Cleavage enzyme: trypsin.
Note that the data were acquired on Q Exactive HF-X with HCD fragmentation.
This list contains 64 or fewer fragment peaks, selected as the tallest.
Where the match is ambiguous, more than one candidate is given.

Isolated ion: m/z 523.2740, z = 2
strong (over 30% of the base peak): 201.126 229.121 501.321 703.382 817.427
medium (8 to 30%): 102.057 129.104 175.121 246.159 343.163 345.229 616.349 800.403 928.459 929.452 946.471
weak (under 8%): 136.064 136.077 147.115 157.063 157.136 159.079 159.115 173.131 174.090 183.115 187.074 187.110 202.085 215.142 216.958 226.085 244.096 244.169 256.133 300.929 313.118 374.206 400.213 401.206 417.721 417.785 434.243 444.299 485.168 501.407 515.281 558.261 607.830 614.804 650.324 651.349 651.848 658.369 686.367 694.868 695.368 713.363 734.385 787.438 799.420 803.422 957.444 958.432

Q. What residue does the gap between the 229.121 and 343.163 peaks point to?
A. Observed difference: 114.042. Matching residue: asparagine (N). Residue mass: 114.043.

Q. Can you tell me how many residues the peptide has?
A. 10 residues.

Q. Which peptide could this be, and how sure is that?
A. VENSDGVVAR
Conf.: confident

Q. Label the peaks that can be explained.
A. y(1)+ = 175.121 | y(2)+ = 246.159 | y(3)+ = 345.229 | y(4)+ = 444.299 | y(5)+ = 501.321 | y(6)+ = 616.349 | y(7)+ = 703.382 | y(8)+ = 817.427 | y(9)+ = 946.471 | b(2)+ = 229.121 | b(3)+ = 343.163 | y(8)-H2O+ = 799.420 | y(8)-NH3+ = 800.403 | y(8)-H2O++ = 400.213 | y(9)-H2O+ = 928.459 | y(9)-NH3+ = 929.452 | a(2)+ = 201.126 | internal NS-CO = 174.090 | internal NS = 202.085 | internal EN-H2O = 226.085 | internal EN = 244.096 | E immonium = 102.057

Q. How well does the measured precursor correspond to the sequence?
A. Since the calculated m/z is 523.2673, the error works out to +12.9 ppm.